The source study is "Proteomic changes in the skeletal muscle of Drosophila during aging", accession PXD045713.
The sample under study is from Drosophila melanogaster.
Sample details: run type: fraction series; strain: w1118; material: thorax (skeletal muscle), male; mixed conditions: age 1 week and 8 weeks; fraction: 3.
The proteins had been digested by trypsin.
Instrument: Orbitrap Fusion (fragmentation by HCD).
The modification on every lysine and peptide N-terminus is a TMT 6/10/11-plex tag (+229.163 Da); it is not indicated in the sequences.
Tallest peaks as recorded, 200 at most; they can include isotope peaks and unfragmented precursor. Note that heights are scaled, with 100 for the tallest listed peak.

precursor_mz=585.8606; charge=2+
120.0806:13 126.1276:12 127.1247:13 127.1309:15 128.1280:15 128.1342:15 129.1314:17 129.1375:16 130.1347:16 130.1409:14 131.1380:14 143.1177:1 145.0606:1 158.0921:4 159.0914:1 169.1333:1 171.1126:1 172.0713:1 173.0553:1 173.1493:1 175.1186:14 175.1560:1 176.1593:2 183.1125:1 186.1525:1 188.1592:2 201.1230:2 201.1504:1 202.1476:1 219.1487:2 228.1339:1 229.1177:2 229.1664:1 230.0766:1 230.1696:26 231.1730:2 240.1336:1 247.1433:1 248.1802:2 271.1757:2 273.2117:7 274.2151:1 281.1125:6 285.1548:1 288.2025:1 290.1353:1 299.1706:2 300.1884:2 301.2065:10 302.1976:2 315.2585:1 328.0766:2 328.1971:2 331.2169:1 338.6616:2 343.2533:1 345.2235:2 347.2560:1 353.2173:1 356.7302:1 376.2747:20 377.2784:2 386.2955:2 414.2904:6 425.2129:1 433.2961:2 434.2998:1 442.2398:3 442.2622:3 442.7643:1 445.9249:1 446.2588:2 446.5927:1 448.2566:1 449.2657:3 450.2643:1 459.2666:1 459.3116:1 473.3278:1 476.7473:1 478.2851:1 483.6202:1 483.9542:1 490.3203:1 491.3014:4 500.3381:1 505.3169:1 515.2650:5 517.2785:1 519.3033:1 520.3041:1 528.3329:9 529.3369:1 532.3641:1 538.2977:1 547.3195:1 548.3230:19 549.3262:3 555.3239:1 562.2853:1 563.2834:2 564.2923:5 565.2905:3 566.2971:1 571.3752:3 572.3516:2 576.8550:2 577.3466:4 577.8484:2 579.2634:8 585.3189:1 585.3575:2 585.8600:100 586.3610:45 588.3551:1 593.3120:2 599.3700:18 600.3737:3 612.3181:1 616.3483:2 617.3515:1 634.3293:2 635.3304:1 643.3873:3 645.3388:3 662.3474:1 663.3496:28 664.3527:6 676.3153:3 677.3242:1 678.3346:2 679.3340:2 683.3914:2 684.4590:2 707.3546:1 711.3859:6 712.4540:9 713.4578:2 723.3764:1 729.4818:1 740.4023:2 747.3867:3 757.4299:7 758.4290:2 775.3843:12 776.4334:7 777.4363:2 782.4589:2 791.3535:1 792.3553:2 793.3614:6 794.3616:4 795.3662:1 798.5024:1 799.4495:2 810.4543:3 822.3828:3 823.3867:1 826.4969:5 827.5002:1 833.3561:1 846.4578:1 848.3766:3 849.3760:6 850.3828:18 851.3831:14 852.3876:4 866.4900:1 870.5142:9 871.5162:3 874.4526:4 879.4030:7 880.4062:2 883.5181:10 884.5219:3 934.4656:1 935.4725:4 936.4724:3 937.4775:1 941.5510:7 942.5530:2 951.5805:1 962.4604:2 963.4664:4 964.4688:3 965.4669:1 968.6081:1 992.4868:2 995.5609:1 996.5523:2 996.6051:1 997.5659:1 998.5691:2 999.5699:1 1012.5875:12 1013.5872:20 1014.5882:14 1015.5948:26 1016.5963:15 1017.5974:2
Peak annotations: tag reporter 126.1276, tag reporter 127.1247, tag reporter 127.1309, tag reporter 128.1280, tag reporter 128.1342, tag reporter 129.1314, tag reporter 129.1375, tag reporter 130.1347, tag reporter 130.1409, tag reporter 131.1380, y1-NH3 158.0921, y1 175.1186, intact tag 230.1696, intact tag isotope 231.1730, y2-NH3 271.1757, a1 273.2117, a1 isotope 274.2151, int. LNG 285.1548, y2 288.2025, int. INA 299.1706, b1 301.2065, y3-NH3 328.1971, y3 345.2235, a2 386.2955, b2 414.2904, y4-NH3 442.2398, y4 459.2666, a3 500.3381, b3 528.3329, b3 isotope 529.3369, y5-NH3 555.3239, a4 571.3752, y5 572.3516, precursor-H2O 2+ 576.8550, precursor-NH3 2+ 577.3466, precursor-NH3 2+ isotope 577.8484, precursor 2+ 585.8600, precursor 2+ isotope 586.3610, b4 599.3700, b4 isotope 600.3737, y6 643.3873, a5 684.4590, b5 712.4540, b5 isotope 713.4578, y7-NH3 740.4023, y7 757.4299, y7 isotope 758.4290, a6 798.5024, b6 826.4969, b6 isotope 827.5002, b7-NH3 866.4900, y8 870.5142, y8 isotope 871.5162, b7 883.5181, b7 isotope 884.5219, a8 968.6081, b8 996.6051
ID: AINALNGLR
Chance of being right: 99%
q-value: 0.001; Organism: Drosophila melanogaster; Order not fixed by the main ion series: none